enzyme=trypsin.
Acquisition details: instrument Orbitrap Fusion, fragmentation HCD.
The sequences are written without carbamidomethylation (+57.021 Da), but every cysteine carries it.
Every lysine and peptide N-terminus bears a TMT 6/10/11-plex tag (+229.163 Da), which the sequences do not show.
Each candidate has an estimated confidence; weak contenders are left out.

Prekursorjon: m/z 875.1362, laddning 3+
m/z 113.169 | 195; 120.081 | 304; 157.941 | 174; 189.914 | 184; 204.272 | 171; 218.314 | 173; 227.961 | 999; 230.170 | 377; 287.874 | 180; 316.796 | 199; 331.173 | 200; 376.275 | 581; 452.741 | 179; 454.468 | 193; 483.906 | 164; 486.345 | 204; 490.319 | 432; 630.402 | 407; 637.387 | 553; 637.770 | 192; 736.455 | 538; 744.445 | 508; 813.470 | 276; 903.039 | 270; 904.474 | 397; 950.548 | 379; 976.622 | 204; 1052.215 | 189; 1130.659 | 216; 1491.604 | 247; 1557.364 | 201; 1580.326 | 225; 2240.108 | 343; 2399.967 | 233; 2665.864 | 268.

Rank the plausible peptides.
SSILNCLLNENWDVVFNK
Posterior probability: 99%

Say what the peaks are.
376.275 (y1); 637.387 (y3); 736.455 (y4); 744.445 (b5); 490.319 (y2); 630.402 (b4); 904.474 (b6); 950.548 (y6); 230.170 (intact tag); 120.081 (F immonium)